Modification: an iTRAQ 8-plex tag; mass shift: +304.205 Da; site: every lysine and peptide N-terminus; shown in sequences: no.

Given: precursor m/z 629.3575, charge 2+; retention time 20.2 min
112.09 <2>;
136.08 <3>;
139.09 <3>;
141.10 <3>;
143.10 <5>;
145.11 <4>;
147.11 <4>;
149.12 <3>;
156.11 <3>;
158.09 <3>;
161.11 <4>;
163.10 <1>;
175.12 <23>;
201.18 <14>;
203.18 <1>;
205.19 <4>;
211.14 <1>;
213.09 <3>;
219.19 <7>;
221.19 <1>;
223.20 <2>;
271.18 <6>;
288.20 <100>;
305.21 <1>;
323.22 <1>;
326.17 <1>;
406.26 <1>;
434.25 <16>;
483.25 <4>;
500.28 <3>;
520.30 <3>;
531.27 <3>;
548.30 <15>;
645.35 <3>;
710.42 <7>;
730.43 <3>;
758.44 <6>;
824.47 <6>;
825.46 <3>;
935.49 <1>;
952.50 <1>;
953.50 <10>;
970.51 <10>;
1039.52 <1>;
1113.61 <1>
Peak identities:
ion	m/z
y1 +R	175.12
y2 +I	288.20
y4 +PD	500.28
y6 +PL	710.42
y7 +N	824.47
b1 +E	434.25
b2 +N	548.30
b3 +P	645.35
b4 +L	758.44
b6 +PD	970.51
y1-NH3	158.09
y2-NH3	271.18
y4-NH3	483.25
b2-NH3	531.27
b6-H2O	952.50
b6-NH3	953.50
a1	406.26
a2	520.30
int. PL	211.14
int. PD	213.09
int. LPD	326.17
immonium R-NH3	112.09
First choice: ENPLPDIR - confident, 99%
Calculated monoisotopic mass: 1256.7032 Da | Explained intensity: 76% | Residues whose order the peaks leave open: P5-D6

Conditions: Sample from Acanthochromis polyacanthus. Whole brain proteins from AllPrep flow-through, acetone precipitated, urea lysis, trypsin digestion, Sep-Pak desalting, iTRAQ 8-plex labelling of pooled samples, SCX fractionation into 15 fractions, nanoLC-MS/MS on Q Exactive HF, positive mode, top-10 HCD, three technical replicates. Experimental condition: material: whole brain; time: juvenile, 5 weeks old; extract: protein, tryptic peptides, SCX fractionated; mixed channels: control and elevated CO2 (short-term, long-term, inter-generational) for sensitive and tolerant parental phenotypes. Digestion: trypsin. Spectrometer: Q Exactive HF.